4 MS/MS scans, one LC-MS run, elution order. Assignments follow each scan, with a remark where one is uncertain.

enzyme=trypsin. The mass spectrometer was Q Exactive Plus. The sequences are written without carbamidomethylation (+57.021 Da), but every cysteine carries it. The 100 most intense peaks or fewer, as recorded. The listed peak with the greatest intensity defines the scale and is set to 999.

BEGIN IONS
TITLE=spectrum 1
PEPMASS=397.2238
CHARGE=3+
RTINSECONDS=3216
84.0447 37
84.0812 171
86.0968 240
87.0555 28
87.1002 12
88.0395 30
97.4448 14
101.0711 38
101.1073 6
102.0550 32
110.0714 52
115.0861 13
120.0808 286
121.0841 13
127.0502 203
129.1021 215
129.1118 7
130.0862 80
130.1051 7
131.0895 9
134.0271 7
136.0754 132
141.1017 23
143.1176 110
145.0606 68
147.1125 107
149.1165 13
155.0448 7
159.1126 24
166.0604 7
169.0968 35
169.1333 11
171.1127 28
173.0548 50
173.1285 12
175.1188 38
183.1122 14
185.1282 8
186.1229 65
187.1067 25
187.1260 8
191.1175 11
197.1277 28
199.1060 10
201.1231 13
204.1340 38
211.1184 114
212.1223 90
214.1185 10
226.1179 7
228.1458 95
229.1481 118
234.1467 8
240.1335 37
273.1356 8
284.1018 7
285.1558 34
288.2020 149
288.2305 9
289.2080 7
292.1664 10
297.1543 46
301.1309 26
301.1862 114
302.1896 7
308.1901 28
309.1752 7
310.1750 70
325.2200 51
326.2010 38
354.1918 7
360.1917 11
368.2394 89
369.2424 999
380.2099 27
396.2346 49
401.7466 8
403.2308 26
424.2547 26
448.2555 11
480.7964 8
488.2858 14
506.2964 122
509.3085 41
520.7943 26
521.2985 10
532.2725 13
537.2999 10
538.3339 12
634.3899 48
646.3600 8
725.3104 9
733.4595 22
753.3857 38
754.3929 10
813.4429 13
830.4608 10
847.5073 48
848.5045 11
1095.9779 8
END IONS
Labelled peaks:
y1: 147.1125
y2: 310.1750
y4: 506.2964
y5: 634.3899
y6: 733.4595
y7: 847.5073
y7^2+: 424.2547
y8^2+: 480.7964
y9^2+: 509.3085
b2: 173.0548
y1-H2O: 129.1021
y1-NH3: 130.0862
y2-H2O: 292.1664
y4-H2O: 488.2858
b2-H2O: 155.0448
a2: 145.0606
int. GIN: 285.1558
int. VKP: 325.2200
int. PVY: 360.1917
imm K-NH3: 84.0812
imm L/I: 86.0968
imm N: 87.0555
imm D: 88.0395
imm K: 101.1073
imm Y: 136.0754
imm L/I M+1: 87.1002
y1-H2O M+1: 130.1051
y1-NH3 M+1: 131.0895
y7 M+1: 848.5045
ID: GDGINVKPVYK (confidence 50%) / GDGLNVKPVYK (confidence 50%)

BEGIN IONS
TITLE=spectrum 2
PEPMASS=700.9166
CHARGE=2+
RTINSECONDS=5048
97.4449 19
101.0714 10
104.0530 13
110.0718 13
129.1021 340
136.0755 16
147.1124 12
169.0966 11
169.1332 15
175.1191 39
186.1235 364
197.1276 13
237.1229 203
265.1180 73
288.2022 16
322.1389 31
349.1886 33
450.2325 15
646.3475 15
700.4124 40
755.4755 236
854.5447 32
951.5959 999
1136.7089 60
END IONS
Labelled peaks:
y1: 175.1191
y2: 288.2022
y7: 755.4755
y8: 854.5447
y9: 951.5959
y11: 1136.7089
b2: 265.1180
b3: 322.1389
b4: 450.2325
b6: 646.3475
a2: 237.1229
int. PV-CO: 169.1332
int. GK: 186.1235
int. PV: 197.1276
int. YGK: 349.1886
imm Y: 136.0755
ID: TYGKPVPGLVTLR (confidence 99%)
Precursor error: -0.1 ppm
Cleavages seen: 7 of 12

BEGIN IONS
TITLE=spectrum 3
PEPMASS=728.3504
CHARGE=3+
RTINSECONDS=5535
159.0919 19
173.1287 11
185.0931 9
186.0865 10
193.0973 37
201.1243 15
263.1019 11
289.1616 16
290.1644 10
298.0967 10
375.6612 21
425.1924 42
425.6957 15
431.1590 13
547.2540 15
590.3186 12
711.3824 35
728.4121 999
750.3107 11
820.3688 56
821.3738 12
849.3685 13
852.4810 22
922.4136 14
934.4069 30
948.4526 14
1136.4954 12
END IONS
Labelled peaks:
y7: 820.3688
y8: 934.4069
y10: 1136.4954
b2: 298.0967
b6: 750.3107
b6^2+: 375.6612
b7: 849.3685
b7^2+: 425.1924
b8: 948.4526
y2-NH3: 201.1243
b7^2+ M+1: 425.6957
y7 M+1: 821.3738
ID: HCPHAFVVVTTNPVDCMAK (confidence 90%)
Precursor error: +7.9 ppm
Cleavages seen: 7 of 18

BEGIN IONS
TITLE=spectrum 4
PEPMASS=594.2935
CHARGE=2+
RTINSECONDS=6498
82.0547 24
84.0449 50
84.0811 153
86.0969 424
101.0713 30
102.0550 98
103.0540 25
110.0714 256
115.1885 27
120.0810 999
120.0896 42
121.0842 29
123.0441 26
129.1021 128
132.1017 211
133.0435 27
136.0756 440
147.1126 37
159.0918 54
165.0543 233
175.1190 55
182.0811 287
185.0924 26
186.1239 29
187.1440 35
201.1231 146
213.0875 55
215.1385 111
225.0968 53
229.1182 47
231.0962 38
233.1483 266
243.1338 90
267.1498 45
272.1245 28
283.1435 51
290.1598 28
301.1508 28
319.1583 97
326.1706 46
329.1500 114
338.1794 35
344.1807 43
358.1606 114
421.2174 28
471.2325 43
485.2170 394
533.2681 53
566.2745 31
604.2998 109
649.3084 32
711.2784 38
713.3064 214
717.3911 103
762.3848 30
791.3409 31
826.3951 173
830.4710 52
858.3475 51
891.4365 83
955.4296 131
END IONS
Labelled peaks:
y1: 132.1017
y2: 233.1483
b2: 225.0968
b3: 338.1794
b4: 485.2170
b6: 713.3064
b7: 826.3951
b8: 955.4296
y2-H2O: 215.1385
y3-H2O: 344.1807
b4-CH4SO: 421.2174
b6-CH4SO: 649.3084
b8-CH4SO: 891.4365
imm E-H2O: 84.0449
imm L/I: 86.0969
imm E: 102.0550
imm H: 110.0714
ID: HSLM(ox)PMLETL (confidence 95%)
Precursor error: -0.1 ppm
Cleavages seen: 7 of 9